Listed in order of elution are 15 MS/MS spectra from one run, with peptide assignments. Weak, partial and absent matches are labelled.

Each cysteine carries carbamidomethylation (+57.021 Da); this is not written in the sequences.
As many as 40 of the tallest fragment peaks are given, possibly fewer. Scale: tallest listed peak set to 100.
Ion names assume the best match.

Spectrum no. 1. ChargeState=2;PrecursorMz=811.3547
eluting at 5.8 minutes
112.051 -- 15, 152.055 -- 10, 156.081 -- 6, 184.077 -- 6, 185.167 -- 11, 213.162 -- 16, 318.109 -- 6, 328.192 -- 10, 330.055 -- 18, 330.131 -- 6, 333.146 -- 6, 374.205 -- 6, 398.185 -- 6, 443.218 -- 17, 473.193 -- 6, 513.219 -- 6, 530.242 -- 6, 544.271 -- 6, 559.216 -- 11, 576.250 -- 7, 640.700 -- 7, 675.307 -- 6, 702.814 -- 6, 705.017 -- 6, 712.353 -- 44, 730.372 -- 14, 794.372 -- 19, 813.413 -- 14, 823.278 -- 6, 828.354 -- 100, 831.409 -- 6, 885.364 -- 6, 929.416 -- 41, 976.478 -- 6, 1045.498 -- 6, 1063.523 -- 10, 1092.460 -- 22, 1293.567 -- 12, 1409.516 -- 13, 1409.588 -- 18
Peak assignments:
y5	559.216
y8 +PTA	828.354
y9 +T	929.416
y10 +Y	1092.460
b2 +LV	213.162
b3 +D	328.192
b4 +D	443.218
b5 +S	530.242
b7 +YT	794.372
y4-H3PO4	374.205
y8-H3PO4	730.372
y9-H3PO4	831.409
b6-H2O	675.307
b10-H2O	1045.498
a2	185.167
internal VDD	330.131
Top candidate: LVDDSYTPTASSS[+79.9663]AK 50%; or LVDDSYTPTASS[+79.9663]SAK 40%; or LVDDSYTPTAS[+79.9663]SSAK 5%

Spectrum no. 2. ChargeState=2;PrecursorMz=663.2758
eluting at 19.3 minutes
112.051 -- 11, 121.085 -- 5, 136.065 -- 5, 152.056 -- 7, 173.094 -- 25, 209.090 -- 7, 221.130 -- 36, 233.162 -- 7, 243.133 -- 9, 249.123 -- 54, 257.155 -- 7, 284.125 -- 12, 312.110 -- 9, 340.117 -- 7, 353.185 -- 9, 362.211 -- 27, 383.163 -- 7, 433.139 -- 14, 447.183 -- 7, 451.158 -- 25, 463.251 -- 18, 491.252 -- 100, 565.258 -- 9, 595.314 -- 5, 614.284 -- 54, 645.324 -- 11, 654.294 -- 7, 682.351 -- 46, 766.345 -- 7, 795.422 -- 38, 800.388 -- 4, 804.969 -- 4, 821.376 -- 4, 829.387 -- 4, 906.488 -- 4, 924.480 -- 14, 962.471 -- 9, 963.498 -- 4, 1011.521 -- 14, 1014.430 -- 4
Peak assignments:
y5	595.314
y6 +S	682.351
y7 +L	795.422
y8 +E	924.480
y9 +S	1011.521
b4-H3PO4	433.139
parent-H3PO4++	614.284
Top candidate: S[+79.9663]M[+15.9949]SELSTGYVR 99%
Precursor error: +0.0 ppm; Matched intensity: 29%; Backbone bonds with an ion: 5 of 10; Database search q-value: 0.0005

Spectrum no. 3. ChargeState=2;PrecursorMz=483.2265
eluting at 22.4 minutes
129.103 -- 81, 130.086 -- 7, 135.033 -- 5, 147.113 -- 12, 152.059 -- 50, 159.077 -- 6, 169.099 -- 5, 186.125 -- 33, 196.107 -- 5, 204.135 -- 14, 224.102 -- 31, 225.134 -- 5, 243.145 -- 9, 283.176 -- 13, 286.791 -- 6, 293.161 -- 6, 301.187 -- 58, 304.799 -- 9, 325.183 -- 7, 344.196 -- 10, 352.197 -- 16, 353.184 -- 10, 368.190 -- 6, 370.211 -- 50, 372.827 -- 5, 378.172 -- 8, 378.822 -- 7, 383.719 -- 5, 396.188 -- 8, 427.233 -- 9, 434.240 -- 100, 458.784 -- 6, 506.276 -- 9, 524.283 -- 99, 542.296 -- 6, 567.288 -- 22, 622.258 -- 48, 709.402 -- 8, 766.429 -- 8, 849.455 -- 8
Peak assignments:
y1 +K	147.113
y2 +G	204.135
y3 +P	301.187
y6 +PGS[+79.9663]	622.258
b2 +TG	159.077
b4 +GK	344.196
y1-H2O	129.103
y1-NH3	130.086
y2-H2O	186.125
y3-H2O	283.176
y4-H3PO4	370.211
y5-H3PO4	427.233
y6-H3PO4	524.283
y8-H3PO4	709.402
y9-H3PO4	766.429
y9-H3PO4++	383.719
b7-H3PO4	567.288
parent-H3PO4++	434.240
internal GGK	243.145
Top candidate: TGGKPGS[+79.9663]PGK 99%
Precursor error: +0.6 ppm; Matched intensity: 73%; Backbone bonds with an ion: 5 of 9; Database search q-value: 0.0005

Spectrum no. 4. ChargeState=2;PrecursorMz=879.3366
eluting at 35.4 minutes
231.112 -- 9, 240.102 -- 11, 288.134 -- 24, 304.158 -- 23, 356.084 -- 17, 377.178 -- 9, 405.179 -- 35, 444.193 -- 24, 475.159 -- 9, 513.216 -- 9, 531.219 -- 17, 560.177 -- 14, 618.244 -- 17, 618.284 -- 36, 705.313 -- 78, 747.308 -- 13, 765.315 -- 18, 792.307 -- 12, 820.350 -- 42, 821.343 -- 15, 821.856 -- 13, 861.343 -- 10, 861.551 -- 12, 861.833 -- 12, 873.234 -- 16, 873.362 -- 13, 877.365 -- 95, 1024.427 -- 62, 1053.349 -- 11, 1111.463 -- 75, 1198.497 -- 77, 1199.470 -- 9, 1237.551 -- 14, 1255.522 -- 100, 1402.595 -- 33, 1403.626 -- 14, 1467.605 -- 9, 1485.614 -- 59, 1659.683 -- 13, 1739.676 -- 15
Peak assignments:
y2 +ER	304.158
y5 +GQE	618.284
y6 +S	705.313
y7 +D	820.350
y8 +G	877.365
y9 +F	1024.427
y10 +S	1111.463
y11 +S	1198.497
y12 +G	1255.522
y13 +F	1402.595
y14++ +T[+79.9663]	792.307
b3 +SST[+79.9663]	356.084
b5 +FG	560.177
b10	1053.349
y14-H3PO4	1485.614
b4-H3PO4	405.179
Top candidate: SST[+79.9663]FGSSFGDSGQEER 40%; or S[+79.9663]STFGSSFGDSGQEER 30%; or SS[+79.9663]TFGSSFGDSGQEER 25%

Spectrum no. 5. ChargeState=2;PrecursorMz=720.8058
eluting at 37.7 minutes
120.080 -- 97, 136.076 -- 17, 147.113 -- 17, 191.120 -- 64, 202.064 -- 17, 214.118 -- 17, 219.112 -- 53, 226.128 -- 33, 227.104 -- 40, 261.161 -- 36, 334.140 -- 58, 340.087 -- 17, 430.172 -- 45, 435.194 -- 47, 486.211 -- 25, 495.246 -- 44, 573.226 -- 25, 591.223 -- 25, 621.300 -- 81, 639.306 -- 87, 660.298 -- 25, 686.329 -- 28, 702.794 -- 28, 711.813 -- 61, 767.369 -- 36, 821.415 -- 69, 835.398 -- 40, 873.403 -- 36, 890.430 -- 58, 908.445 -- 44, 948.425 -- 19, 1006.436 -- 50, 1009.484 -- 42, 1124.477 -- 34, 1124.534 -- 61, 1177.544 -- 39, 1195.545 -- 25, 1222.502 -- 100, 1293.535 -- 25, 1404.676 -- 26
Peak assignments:
y1 +K	147.113
y2 +N	261.161
y9	1006.436
y11 +DT	1222.502
y12 +A	1293.535
b2 +FA	219.112
b3 +D	334.140
b4 +T	435.194
y6-H3PO4	621.300
y8-H3PO4	821.415
y9-H3PO4	908.445
y10-H3PO4	1009.484
y11-H3PO4	1124.534
y12-H3PO4	1195.545
a2	191.120
parent-H2O++	711.813
imm(F)	120.080
imm(Y)	136.076
Top candidate: FADTSSLGS[+79.9663]YANK 55%; or FADTSS[+79.9663]LGSYANK 40%

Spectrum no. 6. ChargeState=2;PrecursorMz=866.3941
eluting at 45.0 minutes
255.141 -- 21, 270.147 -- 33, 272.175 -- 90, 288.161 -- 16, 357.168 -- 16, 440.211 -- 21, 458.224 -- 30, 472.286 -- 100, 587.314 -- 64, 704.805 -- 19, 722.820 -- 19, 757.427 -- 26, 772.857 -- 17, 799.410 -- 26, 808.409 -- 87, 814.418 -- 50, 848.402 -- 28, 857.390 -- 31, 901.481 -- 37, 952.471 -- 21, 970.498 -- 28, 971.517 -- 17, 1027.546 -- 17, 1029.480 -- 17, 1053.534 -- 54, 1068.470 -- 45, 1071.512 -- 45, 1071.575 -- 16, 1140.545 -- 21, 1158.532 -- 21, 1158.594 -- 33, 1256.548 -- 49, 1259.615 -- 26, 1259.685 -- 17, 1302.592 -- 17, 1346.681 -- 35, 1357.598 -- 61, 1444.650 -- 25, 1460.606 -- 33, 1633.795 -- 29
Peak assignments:
y2 +PR	272.175
y4 +SL	472.286
y5 +D	587.314
y7 +GL	757.427
y9 +SG	901.481
y10 +S[+79.9663]	1068.470
y12 +ST	1256.548
y13 +T	1357.598
y14 +S	1444.650
y14++	722.820
b3 +TSV	288.161
b15	1460.606
y2-NH3	255.141
y10-H3PO4	970.498
y12-H3PO4	1158.594
y13-H3PO4	1259.615
y14-H3PO4	1346.681
b3-H2O	270.147
b5-H2O	458.224
parent-H2O++	857.390
Top candidate: TSVSTSTS[+79.9663]SGGLDSLPR 95%
Precursor error: +0.7 ppm; Matched intensity: 59%; Backbone bonds with an ion: 9 of 16; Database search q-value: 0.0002

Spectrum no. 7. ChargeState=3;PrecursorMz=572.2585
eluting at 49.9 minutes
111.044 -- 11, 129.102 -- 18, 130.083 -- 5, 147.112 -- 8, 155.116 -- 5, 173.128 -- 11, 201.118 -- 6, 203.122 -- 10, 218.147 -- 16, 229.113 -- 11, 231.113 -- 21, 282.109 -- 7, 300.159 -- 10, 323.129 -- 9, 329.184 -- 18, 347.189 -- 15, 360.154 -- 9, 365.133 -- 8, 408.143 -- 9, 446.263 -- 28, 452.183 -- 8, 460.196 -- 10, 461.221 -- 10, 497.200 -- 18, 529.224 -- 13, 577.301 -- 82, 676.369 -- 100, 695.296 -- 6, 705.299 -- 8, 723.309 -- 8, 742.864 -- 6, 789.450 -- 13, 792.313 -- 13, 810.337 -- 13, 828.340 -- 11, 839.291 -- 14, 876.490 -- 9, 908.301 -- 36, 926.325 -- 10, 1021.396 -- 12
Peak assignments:
y1 +K	147.112
y2 +A	218.147
y3 +E	347.189
y4 +V	446.263
y5 +M	577.301
y6 +V	676.369
y7 +I	789.450
y8 +S	876.490
y13++	742.864
b4	460.196
b7 +S[+79.9663]PD	839.291
b8 +S	926.325
y1-H2O	129.102
y3-H2O	329.184
b5-H3PO4	529.224
b8-H3PO4	828.340
b8-H2O	908.301
b9-H2O	1021.396
Top candidate: DDKTS[+79.9663]PDSIVMVEAK 95%
Precursor error: +0.3 ppm; Matched intensity: 66%; Backbone bonds with an ion: 10 of 14; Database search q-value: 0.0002

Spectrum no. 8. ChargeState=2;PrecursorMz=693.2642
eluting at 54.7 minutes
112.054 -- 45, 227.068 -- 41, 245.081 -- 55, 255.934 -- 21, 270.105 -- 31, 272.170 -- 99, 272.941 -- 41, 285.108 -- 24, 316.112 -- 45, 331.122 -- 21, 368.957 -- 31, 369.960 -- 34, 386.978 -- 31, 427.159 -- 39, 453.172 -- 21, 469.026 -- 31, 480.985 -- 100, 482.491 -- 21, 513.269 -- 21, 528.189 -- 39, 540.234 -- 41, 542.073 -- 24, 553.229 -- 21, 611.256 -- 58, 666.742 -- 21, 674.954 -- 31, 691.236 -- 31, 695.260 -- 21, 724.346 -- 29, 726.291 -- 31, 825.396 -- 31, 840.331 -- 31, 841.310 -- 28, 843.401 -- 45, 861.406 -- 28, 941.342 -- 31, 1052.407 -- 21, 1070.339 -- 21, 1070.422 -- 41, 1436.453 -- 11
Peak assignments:
y2 +PR	272.170
y5 +AST[+79.9663]	611.256
y6 +D	726.291
y7 +N	840.331
y9 +ET	1070.422
b2 +ED	245.081
b3 +A	316.112
y5-H3PO4	513.269
y8-H3PO4	843.401
y9-H2O	1052.407
b2-H2O	227.068
b5-H2O	528.189
Top candidate: EDAETNDAST[+79.9663]PR 85%; or EDAETNDAS[+79.9663]TPR 10%
Precursor error: -0.4 ppm; Matched intensity: 38%; Backbone bonds with an ion: 6 of 11

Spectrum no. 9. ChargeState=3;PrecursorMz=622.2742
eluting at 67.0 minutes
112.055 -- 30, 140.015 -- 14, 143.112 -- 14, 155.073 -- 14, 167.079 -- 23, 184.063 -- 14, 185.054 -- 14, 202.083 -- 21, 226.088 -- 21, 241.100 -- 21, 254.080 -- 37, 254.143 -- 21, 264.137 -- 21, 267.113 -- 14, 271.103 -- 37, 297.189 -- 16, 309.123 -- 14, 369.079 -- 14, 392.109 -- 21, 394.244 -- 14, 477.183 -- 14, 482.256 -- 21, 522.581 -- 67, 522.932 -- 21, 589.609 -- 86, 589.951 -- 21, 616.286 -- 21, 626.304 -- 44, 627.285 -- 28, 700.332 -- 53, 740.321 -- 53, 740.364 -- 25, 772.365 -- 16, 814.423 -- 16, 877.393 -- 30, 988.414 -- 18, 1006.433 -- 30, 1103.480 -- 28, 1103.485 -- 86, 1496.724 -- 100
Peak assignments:
y7	740.321
y8 +H	877.393
y9 +E	1006.433
y10 +P	1103.485
y11++ +K	616.286
y13++ +PA	700.332
y14 +P	1496.724
b2 +SN	202.083
b3 +S[+79.9663]	369.079
b9	988.414
y14-NH3++	740.364
b2-NH3	185.054
b3-H3PO4	271.103
parent-H3PO4+++	589.609
internal PAK	297.189
internal PPAK	394.244
Top candidate: SNS[+79.9663]PPAKPEHNGSYGSR 98%
Precursor error: +5.7 ppm; Matched intensity: 53%; Backbone bonds with an ion: 8 of 16; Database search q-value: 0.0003

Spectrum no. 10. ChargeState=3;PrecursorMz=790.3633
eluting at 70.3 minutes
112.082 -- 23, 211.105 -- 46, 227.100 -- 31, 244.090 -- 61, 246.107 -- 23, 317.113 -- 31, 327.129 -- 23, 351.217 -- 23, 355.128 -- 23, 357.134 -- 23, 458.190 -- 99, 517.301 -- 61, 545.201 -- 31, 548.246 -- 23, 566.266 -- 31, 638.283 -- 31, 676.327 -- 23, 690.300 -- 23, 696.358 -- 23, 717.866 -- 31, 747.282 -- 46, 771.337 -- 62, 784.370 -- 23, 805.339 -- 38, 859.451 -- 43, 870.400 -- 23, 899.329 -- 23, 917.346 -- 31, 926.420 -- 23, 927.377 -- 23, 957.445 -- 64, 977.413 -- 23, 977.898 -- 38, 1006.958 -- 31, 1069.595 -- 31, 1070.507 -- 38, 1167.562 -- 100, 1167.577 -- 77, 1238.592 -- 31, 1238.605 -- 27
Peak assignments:
y5	517.301
y7 +SS[+79.9663]	771.337
y8 +V	870.400
y9 +S	957.445
y10 +L	1070.507
y11 +P	1167.562
y12 +A	1238.605
y14++ +PV	717.866
y20++	1006.958
b3 +[+42.0106]-ADQ	357.134
b4 +T	458.190
b7 +SDS	747.282
y9-H3PO4	859.451
y11-H3PO4	1069.595
b9-H2O	917.346
parent-H2O+++	784.370
Top candidate: [+42.0106]-ADQTSDSTSPVAPLSVSS[+79.9663]PTATK 85%; or [+42.0106]-ADQTSDSTSPVAPLSVS[+79.9663]SPTATK 10%
Precursor error: -0.1 ppm; Matched intensity: 50%; Backbone bonds with an ion: 11 of 22

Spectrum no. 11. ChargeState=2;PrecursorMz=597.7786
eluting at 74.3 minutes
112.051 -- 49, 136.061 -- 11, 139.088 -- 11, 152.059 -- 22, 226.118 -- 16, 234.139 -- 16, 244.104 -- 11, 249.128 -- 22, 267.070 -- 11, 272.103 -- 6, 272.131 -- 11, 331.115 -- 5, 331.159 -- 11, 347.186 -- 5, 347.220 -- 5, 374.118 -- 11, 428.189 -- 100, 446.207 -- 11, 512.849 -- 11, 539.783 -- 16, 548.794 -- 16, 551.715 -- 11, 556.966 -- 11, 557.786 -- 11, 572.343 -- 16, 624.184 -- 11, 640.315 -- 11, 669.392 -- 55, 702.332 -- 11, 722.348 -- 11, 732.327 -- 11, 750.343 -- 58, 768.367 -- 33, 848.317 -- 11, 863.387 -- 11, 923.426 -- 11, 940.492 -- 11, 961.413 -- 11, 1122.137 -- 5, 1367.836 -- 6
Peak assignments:
y5	572.343
y6 +P	669.392
y8 +SS[+79.9663]	923.426
b2 +RD	272.131
b7	848.317
b8 +I	961.413
y9-H3PO4	940.492
b4-H3PO4	428.189
b7-H3PO4	750.343
parent-H3PO4++	548.794
internal PQ	226.118
Top candidate: RDSS[+79.9663]PPQISK 85%; or RDS[+79.9663]SPPQISK 15%
Precursor error: -1.3 ppm; Matched intensity: 46%; Backbone bonds with an ion: 5 of 9

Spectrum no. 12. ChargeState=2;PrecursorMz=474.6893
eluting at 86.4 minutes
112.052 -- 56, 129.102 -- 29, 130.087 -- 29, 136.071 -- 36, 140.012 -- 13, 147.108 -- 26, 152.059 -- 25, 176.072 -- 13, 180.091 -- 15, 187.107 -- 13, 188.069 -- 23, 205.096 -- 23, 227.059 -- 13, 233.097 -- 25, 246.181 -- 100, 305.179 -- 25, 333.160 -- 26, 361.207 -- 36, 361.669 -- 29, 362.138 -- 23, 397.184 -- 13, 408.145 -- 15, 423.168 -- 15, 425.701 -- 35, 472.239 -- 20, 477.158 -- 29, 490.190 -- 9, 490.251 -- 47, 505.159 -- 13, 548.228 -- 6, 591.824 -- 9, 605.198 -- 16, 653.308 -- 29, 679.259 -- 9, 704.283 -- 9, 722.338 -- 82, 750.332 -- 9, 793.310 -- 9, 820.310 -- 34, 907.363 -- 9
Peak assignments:
y2 +VK	246.181
y3 +D	361.207
y4 +E	490.251
y5 +Y	653.308
y6 +S[+79.9663]	820.310
y1-H2O	129.102
y1-NH3	130.087
y4-H2O	472.239
y6-H3PO4	722.338
y6-H3PO4++	361.669
b5-H3PO4	490.190
b7-H3PO4	704.283
parent-H3PO4++	425.701
Top candidate: GAS[+79.9663]YEDVK 99%
Precursor error: +0.3 ppm; Matched intensity: 49%; Backbone bonds with an ion: 5 of 7; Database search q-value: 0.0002

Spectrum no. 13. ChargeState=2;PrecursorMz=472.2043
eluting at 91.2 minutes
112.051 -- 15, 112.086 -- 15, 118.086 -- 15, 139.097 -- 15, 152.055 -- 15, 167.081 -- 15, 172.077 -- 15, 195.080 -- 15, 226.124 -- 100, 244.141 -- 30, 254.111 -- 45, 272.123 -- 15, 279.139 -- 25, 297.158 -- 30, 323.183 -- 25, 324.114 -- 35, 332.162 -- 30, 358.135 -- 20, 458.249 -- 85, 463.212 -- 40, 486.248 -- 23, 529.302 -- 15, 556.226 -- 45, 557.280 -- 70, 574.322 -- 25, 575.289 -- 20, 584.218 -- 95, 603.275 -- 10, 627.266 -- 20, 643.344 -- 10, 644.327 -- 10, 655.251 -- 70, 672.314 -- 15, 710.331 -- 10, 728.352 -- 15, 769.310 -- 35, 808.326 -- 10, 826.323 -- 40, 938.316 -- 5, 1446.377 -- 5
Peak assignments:
y1 +V	118.086
b4	584.218
b5 +A	655.251
b6 +N	769.310
b7 +G	826.323
y3-NH3	272.123
y6-NH3	603.275
b3-H3PO4	323.183
b4-H3PO4	486.248
b5-H3PO4	557.280
b7-H3PO4	728.352
b7-H2O	808.326
a4	556.226
a5	627.266
internal PYA	332.162
imm(R-NH3)	112.086
Top candidate: RS[+79.9663]PYANGV 99%
Precursor error: -2.1 ppm; Matched intensity: 46%; Backbone bonds with an ion: 4 of 7

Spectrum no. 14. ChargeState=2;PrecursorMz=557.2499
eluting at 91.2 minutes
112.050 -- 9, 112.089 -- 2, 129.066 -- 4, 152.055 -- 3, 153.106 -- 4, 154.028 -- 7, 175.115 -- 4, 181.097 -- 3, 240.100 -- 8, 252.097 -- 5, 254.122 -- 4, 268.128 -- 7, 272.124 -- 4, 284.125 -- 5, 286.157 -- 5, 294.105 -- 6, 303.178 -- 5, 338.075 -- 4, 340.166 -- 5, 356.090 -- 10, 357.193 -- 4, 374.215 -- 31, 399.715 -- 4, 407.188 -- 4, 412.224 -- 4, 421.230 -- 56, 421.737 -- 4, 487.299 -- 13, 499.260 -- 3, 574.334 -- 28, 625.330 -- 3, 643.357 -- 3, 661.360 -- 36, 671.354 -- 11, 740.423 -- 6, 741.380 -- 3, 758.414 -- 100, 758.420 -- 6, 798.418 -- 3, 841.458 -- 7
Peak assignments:
y2 +QR	303.178
y3 +A	374.215
y4 +L	487.299
y5 +S	574.334
y6 +S	661.360
y7 +P	758.414
b3 +SST[+79.9663]	356.090
y2-NH3	286.157
y3-NH3	357.193
y6-H2O	643.357
y7-NH3	741.380
y8-H3PO4	841.458
y8-H3PO4++	421.230
b3-H2O	338.075
internal PSS	272.124
Top candidate: SST[+79.9663]PSSLAQR 95%
Precursor error: -1.0 ppm; Matched intensity: 71%; Backbone bonds with an ion: 6 of 9; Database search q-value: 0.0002

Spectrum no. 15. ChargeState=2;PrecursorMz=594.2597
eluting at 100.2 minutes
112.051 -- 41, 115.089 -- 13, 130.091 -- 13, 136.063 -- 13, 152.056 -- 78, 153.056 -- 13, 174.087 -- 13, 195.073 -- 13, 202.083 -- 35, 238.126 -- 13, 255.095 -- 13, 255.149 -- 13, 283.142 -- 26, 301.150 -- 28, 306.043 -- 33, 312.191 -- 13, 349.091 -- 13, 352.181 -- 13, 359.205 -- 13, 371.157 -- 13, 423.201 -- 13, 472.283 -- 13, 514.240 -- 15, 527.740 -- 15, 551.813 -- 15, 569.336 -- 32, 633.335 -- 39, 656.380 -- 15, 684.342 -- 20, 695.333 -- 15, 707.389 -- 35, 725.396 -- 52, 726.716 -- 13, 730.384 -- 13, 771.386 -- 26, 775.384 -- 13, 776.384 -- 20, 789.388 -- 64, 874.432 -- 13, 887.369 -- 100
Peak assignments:
y3 +M[+15.9949]TR	423.201
y5 +PI	633.335
y7 +SS[+79.9663]	887.369
b2 +NS	202.083
b3 +V	301.150
y3-CH4SO	359.205
y5-CH4SO	569.336
y7-H3PO4	789.388
b3-H2O	283.142
b4-NH3	371.157
a2	174.087
Top candidate: NSVSS[+79.9663]PIM[+15.9949]TR 65%; or NSVS[+79.9663]SPIM[+15.9949]TR 25%

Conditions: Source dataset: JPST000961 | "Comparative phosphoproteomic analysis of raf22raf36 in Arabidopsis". This sample is of Arabidopsis thaliana origin. The study examines how the Raf-like kinases Raf36 and Raf22, which act downstream of SnRK2 kinases, shape abscisic acid (ABA) signalling in Arabidopsis. Phosphoproteomes of wild-type and raf22raf36-1 double mutant plants were compared to find proteins phosphorylated downstream of these kinases. The proteins were cleaved with trypsin. Which instrument? TripleTOF 5600.